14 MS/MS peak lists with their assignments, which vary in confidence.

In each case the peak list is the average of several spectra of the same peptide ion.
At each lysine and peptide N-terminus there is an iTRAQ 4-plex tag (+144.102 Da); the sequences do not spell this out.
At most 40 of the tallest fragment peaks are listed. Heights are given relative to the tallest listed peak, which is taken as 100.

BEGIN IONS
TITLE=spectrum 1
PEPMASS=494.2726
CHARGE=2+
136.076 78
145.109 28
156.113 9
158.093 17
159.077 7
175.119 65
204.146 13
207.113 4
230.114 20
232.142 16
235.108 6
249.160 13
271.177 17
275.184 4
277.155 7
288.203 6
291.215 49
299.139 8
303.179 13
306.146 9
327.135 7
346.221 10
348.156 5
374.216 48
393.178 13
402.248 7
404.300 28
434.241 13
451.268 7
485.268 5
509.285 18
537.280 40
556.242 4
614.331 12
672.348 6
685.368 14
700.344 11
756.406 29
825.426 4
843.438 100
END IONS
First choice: SAAYYLR
Certainty: 99%
Molecular formula: C43[13C]3H70N11[15N]O12
Theoretical neutral mass: 986.5307 Da
Bond coverage: 6 of 6
Residues the ladder does not order: none
Matched peaks: 136.076 = Imm-Y | 175.119 = y1 | 374.216 = b3 | 537.280 = b4 | 756.406 = y6 | 145.109 = whole tag | 509.285 = a4 | 158.093 = y1-NH3 | 271.177 = y2-NH3 | 232.142 = b1 | 685.368 = y5 | 249.160 = internal YL-CO | 204.146 = a1 | 303.179 = b2 | 434.241 = y3-NH3 | 614.331 = y4 | 700.344 = b5 | 346.221 = a3 | 306.146 = internal AAY | 299.139 = internal YY-CO | 327.135 = internal YY | 451.268 = y3 | 277.155 = internal YL | 288.203 = y2 | 672.348 = a5 | 235.108 = internal AY | 485.268 = p-H2O^2 | 275.184 = a2 | 207.113 = internal AY-CO

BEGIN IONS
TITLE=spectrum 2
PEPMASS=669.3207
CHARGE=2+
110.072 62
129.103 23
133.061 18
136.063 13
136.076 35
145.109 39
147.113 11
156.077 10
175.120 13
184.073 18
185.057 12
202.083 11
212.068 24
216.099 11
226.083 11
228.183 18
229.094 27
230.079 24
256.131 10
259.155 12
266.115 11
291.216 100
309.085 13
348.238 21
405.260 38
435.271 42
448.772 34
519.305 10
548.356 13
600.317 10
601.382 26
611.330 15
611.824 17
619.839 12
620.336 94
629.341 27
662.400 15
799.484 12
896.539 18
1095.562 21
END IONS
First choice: S[+79.9663]SNYNISGK
Certainty: 50%
Alternatives: SS[+79.9663]NYNISGK (prob. 40%); SSNY[+79.9663]NISGK (prob. 10%)
Localization is not certain.
Matched peaks, taking the likeliest candidate: 291.216 = y1 | 620.336 = p-H3PO4^2 | 435.271 = y3 | 145.109 = whole tag | 136.076 = Imm-Y | 348.238 = y2 | 662.400 = y5 | 548.356 = y4

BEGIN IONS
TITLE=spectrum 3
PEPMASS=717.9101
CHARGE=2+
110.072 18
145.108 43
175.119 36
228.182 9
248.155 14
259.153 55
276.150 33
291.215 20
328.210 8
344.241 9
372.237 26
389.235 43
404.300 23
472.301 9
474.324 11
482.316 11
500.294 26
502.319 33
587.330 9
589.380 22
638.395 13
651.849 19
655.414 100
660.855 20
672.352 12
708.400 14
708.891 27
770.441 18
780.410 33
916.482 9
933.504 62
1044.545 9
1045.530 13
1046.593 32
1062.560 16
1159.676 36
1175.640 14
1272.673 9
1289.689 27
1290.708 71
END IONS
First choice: MLIYDHAKR
Certainty: 99%
Molecular formula: C59[13C]6H107N17[15N]2O15S
Theoretical neutral mass: 1433.8057 Da
Bond coverage: 6 of 8
Residues the ladder does not order: H6-K8
Matched peaks: 655.414 = y4 | 933.504 = y6 | 145.108 = whole tag | 389.235 = b2 | 175.119 = y1 | 1159.676 = y8 | 276.150 = b1 | 780.410 = b5 | 502.319 = b3 | 1046.593 = y7 | 770.441 = y5 | 110.072 = Imm-H | 248.155 = a1 | 474.324 = a3 | 344.241 = internal AK | 916.482 = y6-NH3 | 328.210 = y4^2

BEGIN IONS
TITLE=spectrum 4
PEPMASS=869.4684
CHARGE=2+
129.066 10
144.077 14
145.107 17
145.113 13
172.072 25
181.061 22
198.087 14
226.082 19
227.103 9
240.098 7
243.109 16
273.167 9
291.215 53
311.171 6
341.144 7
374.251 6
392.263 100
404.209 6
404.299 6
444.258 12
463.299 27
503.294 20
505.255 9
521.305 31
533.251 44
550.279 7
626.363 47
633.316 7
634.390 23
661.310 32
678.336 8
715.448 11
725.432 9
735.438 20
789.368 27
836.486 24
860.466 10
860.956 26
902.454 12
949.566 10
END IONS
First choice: QMEQQLTTLETK
Certainty: 99%
Molecular formula: C68[13C]6H128N18[15N]2O25S
Theoretical neutral mass: 1736.9222 Da
Bond coverage: 11 of 11
Residues the ladder does not order: none
Matched peaks: 392.263 = y2 | 291.215 = y1 | 533.251 = b3 | 661.310 = b4 | 521.305 = y3 | 789.368 = b5 | 860.956 = p-NH3^2 | 836.486 = y6 | 634.390 = y4 | 735.438 = y5 | 503.294 = y3-H2O | 145.107 = whole tag | 902.454 = b6 | 949.566 = y7 | 860.466 = p-H2O^2 | 505.255 = a3 | 273.167 = b1 | 633.316 = a4 | 404.209 = b2 | 374.251 = y2-H2O

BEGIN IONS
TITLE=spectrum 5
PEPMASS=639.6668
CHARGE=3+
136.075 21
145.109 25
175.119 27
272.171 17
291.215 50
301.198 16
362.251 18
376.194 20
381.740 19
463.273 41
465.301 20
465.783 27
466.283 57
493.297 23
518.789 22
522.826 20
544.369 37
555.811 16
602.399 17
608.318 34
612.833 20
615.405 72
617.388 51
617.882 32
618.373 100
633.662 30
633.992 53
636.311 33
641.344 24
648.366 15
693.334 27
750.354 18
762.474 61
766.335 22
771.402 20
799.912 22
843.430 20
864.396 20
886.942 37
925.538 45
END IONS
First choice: SSGPYGGGGQYFAKPR
Certainty: 99%
Molecular formula: C81[13C]6H129N23[15N]2O24
Theoretical neutral mass: 1915.9784 Da
Bond coverage: 14 of 15
Residues the ladder does not order: P4-Y5
Matched peaks: 615.405 = y4 | 762.474 = y5 | 633.992 = p-NH3^3 | 925.538 = y6 | 463.273 = y6^2 | 544.369 = y3 | 608.318 = a5 | 636.311 = b5 | 633.662 = p-H2O^3 | 693.334 = b6 | 175.119 = y1 | 145.109 = whole tag | 641.344 = y11^2 | 518.789 = y7-NH3^2 | 799.912 = y14^2 | 136.075 = Imm-Y | 864.396 = b9 | 771.402 = y13^2 | 843.430 = y15^2 | 612.833 = y10^2 | 376.194 = b3 | 381.740 = y5^2 | 750.354 = b7 | 272.171 = y2 | 555.811 = y8^2

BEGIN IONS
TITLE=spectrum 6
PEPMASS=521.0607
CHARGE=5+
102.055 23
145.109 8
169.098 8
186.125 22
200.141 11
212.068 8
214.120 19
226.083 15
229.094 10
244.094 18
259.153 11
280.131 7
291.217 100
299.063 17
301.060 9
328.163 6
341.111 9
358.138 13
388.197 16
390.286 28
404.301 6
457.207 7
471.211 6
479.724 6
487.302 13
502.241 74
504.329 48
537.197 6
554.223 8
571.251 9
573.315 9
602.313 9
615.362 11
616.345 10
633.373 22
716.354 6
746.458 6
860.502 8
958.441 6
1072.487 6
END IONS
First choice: NENVNNENVNNENVNIENVK
Certainty: 99%
Molecular formula: C100[13C]6H173N33[15N]2O41
Theoretical neutral mass: 2600.2670 Da
Bond coverage: 11 of 19
Residues the ladder does not order: V4-E7, V9-V14
Matched peaks: 291.217 = y1 | 502.241 = b3 | 504.329 = y3 | 390.286 = y2 | 102.055 = Imm-E | 186.125 = internal NV-CO | 633.373 = y4 | 214.120 = internal NV | 244.094 = internal EN | 388.197 = b2 | 226.083 = internal EN-H2O | 358.138 = internal NNE | 487.302 = y3-NH3 | 259.153 = b1 | 615.362 = y4-H2O | 229.094 = internal NN | 616.345 = y4-NH3 | 145.109 = whole tag | 860.502 = y6 | 457.207 = internal ENVN | 958.441 = b7 | 1072.487 = b8 | 746.458 = y5 | 328.163 = internal NVN

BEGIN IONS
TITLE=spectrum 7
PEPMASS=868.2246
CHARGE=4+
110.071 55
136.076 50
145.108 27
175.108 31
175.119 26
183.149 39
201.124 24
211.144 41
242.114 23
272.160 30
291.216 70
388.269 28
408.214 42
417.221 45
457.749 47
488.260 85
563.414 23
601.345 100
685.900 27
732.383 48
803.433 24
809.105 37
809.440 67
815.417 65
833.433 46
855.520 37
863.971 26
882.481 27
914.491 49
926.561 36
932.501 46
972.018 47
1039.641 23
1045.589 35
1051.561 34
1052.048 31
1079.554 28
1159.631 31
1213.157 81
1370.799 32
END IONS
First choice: SANAIMTVIPLLNSHTYEPYALAYEKK
Certainty: 99%
Molecular formula: C151[13C]9H253N36[15N]3O44S
Theoretical neutral mass: 3468.8692 Da
Bond coverage: 14 of 26
Residues the ladder does not order: S1-N3, P10-H15, T16-E18, P19-A21, Y24-E25
Matched peaks: 601.345 = b5 | 488.260 = b4 | 1213.157 = y18^2 | 291.216 = y1 | 809.440 = y18^3 13C | 815.417 = b7-H2O | 110.071 = Imm-H | 136.076 = Imm-Y | 914.491 = b8-H2O | 732.383 = b6 | 932.501 = b8 | 833.433 = b7 | 417.221 = b3 | 211.144 = internal IP | 183.149 = internal IP-CO | 855.520 = y4 | 809.105 = y18^3 | 926.561 = y5 | 1045.589 = b9 | 1370.799 = y9 | 882.481 = y12^2 | 685.900 = y9^2 | 145.108 = whole tag | 863.971 = p-NH3^4 | 201.124 = internal TV | 563.414 = y2 | 1039.641 = y6

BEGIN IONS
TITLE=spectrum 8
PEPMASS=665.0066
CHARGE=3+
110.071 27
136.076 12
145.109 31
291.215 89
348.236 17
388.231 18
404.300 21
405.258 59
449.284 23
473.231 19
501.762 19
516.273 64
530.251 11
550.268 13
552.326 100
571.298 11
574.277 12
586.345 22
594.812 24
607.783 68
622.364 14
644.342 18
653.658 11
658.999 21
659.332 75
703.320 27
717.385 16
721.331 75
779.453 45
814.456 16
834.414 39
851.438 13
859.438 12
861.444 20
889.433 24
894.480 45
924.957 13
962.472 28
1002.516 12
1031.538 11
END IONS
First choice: MNTTELQHDNLFNK
Certainty: 99%
Molecular formula: C80[13C]6H137N23[15N]2O27S
Theoretical neutral mass: 1991.9978 Da
Bond coverage: 9 of 13
Residues the ladder does not order: N2-E5, N10-L11
Matched peaks: 552.326 = y3 | 291.215 = y1 | 659.332 = p-NH3^3 | 721.331 = b5 | 607.783 = b9^2 | 516.273 = y7^2 | 405.258 = y2 | 779.453 = y5 | 894.480 = y6 | 834.414 = b6 | 145.109 = whole tag | 962.472 = b7 | 703.320 = b5-H2O | 110.071 = Imm-H | 658.999 = p-H2O^3 | 473.231 = b3-H2O | 388.231 = y2-NH3 | 550.268 = b8^2 | 574.277 = b4-H2O | 859.438 = y13^2 | 1031.538 = y7 | 571.298 = y8-H2O^2

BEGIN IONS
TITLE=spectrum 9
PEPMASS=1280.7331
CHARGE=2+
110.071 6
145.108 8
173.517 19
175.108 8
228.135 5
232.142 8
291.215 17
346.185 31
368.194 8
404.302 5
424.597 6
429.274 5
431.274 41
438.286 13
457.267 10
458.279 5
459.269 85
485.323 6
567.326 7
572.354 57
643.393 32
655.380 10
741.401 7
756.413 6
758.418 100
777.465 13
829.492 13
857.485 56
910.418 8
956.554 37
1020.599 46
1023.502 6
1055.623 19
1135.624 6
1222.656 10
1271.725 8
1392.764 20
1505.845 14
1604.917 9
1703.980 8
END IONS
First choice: SNILADVVVLGLSDSRPIEFK
Certainty: 99%
Molecular formula: C110[13C]6H194N28[15N]2O34
Theoretical neutral mass: 2559.4516 Da
Bond coverage: 17 of 20
Residues the ladder does not order: G11-L12, S15-R16, P17-I18
Matched peaks: 758.418 = b6 | 459.269 = b3 | 572.354 = b4 | 857.485 = b7 | 1020.599 = y7 | 431.274 = a3 | 956.554 = b8 | 643.393 = b5 | 346.185 = b2 | 1392.764 = y11 | 1055.623 = b9 | 291.215 = y1 | 1505.845 = y12 | 777.465 = y5 | 438.286 = y2 | 829.492 = a7 | 1222.656 = y9 | 1604.917 = y13 | 145.108 = whole tag | 1703.980 = y14 | 232.142 = b1 | 1271.725 = p-H2O^2 | 567.326 = y3 | 1135.624 = y8 | 228.135 = internal NI

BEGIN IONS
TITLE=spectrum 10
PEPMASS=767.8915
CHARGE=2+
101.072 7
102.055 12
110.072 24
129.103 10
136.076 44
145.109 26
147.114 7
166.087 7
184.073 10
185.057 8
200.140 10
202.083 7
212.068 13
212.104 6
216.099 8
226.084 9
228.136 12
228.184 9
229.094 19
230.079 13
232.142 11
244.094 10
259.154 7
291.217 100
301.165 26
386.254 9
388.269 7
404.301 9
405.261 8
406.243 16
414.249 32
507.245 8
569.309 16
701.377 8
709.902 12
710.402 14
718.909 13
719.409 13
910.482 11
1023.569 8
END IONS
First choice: SS[+79.9663]IINNLYDK
Certainty: 95%
Molecular formula: C59[13C]6H108N15[15N]2O23P
Theoretical neutral mass: 1533.7684 Da
Bond coverage: 6 of 9
Residues the ladder does not order: S2-I3, N5-L7
Matched peaks: 291.217 = y1 | 136.076 = Imm-Y | 414.249 = b3-H3PO4 | 145.109 = whole tag | 301.165 = b2-H3PO4 | 229.094 = internal NN | 406.243 = y2 | 569.309 = y3 | 719.409 = p-H3PO4^2 13C | 718.909 = p-H3PO4^2 | 228.136 = internal IN | 232.142 = b1 | 910.482 = y6 | 200.140 = internal IN-CO | 1023.569 = y7

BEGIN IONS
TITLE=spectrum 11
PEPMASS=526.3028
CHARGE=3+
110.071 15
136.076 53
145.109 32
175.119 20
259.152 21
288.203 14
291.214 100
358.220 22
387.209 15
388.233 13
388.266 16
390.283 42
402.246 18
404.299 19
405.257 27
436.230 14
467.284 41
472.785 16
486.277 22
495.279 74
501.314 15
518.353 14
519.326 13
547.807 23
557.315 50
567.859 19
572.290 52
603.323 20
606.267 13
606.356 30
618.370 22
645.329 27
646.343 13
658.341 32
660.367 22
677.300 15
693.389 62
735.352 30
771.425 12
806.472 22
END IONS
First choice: NVHYLISSEVK
Certainty: 99%
Molecular formula: C66[13C]6H117N17[15N]2O20
Theoretical neutral mass: 1575.8864 Da
Bond coverage: 10 of 10
Residues the ladder does not order: none
Matched peaks: 291.214 = y1 | 495.279 = b3 | 693.389 = y5 | 136.076 = Imm-Y | 390.283 = y2 | 467.284 = a3 | 658.341 = b4 | 145.109 = whole tag | 606.356 = y4 | 486.277 = b7^2 | 806.472 = y6 | 358.220 = b2 | 259.152 = b1 | 110.071 = Imm-H | 501.314 = y3-H2O | 519.326 = y3 | 771.425 = b5

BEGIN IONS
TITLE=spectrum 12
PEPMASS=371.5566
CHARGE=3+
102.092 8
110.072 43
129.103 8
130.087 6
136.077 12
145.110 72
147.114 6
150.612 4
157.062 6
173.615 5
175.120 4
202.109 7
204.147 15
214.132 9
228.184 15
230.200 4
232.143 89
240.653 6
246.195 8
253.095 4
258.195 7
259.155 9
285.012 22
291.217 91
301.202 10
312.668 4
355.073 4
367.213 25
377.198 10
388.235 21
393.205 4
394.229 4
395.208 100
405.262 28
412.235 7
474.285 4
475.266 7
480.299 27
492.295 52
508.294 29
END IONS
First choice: SYIISNK
Certainty: 99%
Molecular formula: C45[13C]6H85N11[15N]2O14
Theoretical neutral mass: 1111.6481 Da
Bond coverage: 6 of 6
Residues the ladder does not order: none
Matched peaks: 395.208 = b2 | 291.217 = y1 | 232.143 = b1 | 145.110 = whole tag | 492.295 = y3 | 508.294 = b3 | 405.262 = y2 | 480.299 = a3 | 367.213 = a2 | 388.235 = y2-NH3 | 204.147 = a1 | 136.077 = Imm-Y | 377.198 = b2-H2O | 475.266 = y3-NH3 | 474.285 = y3-H2O

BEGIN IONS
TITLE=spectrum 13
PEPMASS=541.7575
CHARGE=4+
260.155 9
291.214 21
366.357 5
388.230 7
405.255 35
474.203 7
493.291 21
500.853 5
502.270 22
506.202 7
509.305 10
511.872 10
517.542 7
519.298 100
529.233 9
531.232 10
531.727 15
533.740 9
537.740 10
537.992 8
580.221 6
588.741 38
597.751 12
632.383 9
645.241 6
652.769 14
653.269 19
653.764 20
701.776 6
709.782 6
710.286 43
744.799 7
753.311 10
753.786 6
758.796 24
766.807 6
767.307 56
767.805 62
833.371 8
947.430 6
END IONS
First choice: MQHYENNDQNNINNK
Certainty: 99%
Molecular formula: C83[13C]6H138N28[15N]2O31S
Theoretical neutral mass: 2163.0007 Da
Bond coverage: 10 of 14
Residues the ladder does not order: M1-E5
Matched peaks: 519.298 = y3 | 588.741 = b8^2 | 405.255 = y2 | 502.270 = y3-NH3 | 291.214 = y1 | 653.764 = b9^2 13C2 | 653.269 = b9^2 13C | 652.769 = b9^2 | 531.232 = b7^2 | 632.383 = y4 | 260.155 = y3^2 | 833.371 = b5 | 388.230 = y2-NH3 | 474.203 = b6^2 | 709.782 = b10^2 | 947.430 = b6 | 766.807 = b11^2 | 580.221 = b8-NH3^2

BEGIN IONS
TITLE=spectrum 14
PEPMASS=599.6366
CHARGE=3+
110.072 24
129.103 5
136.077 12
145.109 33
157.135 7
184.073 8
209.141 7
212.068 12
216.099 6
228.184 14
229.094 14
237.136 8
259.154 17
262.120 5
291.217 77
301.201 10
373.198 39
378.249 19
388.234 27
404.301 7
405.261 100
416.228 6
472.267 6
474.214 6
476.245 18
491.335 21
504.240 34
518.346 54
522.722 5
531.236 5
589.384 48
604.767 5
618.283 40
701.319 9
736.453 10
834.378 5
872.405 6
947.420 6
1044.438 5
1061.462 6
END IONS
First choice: NNMNTNNNFAINK
Certainty: 99%
Molecular formula: C69[13C]6H121N23[15N]2O24S
Theoretical neutral mass: 1795.8879 Da
Bond coverage: 10 of 12
Residues the ladder does not order: T5-N7
Matched peaks: 405.261 = y2 | 291.217 = y1 | 518.346 = y3 | 589.384 = y4 | 618.283 = b4 | 373.198 = b2 | 504.240 = b3 | 145.109 = whole tag | 388.234 = y2-NH3 | 476.245 = a3 | 259.154 = b1 | 229.094 = internal NN | 736.453 = y5 | 701.319 = b5-H2O | 947.420 = b7 | 216.099 = internal NT | 1061.462 = b8 | 1044.438 = b8-NH3 | 262.120 = internal NF

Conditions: Taxon: Plasmodium falciparum. How were the ions fragmented? By HCD.